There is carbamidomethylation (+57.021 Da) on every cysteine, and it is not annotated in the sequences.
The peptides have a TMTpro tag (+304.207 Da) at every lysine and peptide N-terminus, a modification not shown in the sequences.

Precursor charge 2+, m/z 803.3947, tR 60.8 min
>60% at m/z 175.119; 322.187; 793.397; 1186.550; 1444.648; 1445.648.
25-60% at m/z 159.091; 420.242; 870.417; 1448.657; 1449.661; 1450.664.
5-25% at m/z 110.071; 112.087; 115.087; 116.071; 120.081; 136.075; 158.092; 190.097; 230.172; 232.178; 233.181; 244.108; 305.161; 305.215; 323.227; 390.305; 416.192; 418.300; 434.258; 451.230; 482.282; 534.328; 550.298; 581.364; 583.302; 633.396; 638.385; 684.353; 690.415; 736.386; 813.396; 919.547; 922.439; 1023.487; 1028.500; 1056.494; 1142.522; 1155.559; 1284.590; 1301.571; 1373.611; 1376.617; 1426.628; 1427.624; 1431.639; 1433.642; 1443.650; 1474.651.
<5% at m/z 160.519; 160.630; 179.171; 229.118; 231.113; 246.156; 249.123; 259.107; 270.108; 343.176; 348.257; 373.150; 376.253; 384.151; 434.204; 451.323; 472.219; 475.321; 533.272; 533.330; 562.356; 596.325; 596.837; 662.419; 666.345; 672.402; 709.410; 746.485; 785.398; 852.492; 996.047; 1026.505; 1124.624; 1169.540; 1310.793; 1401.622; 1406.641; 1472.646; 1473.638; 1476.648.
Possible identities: {"DYTEGWVEFR": "confident, 99%"}
Modified residues: only the fixed ones
Elemental formula: C68[13C]7H105N15[15N]2O22
Theoretical neutral mass: 1604.7796 Da
Backbone bonds with an ion: 9 of 9
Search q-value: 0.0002
Protein match: Activator of basal transcription 1 (ABT1, Q9ULW3)
Organism: Homo sapiens
Observed mass: 1604.775 Da
Residues whose order the peaks leave open: none
Peak identities: 1186.55 (y9) | 322.19 (y2) | 175.12 (y1) | 793.40 (y6) | 870.42 (b5) | 159.09 (imm(W)) | 420.24 (b1) | 158.09 (y1-NH3) | 1056.49 (b6) | 1028.50 (a6) | 120.08 (imm(F)) | 305.22 (intact tag) | 305.16 (y2-NH3) | 813.40 (b4) | 684.35 (b3) | 1023.49 (y8) | 583.30 (b2) | 244.11 (int(GW)) | 922.44 (y7) | 136.08 (imm(Y)) | 550.30 (y4) | 1155.56 (b7) | 112.09 (imm(R-NH3)) | 451.23 (y3) | 229.12 (int(VE)) | 343.18 (int(GWV)) | 434.20 (y3-NH3) | 785.40 (a4) | 472.22 (int(EGWV)) | 373.15 (int(EGW)) | 666.35 (b3-H2O) | 533.27 (y4-NH3)

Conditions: Taxon: Homo sapiens. Conditions of this sample: material: cells. Protein digestion was performed with trypsin. Which fragmentation method? HCD.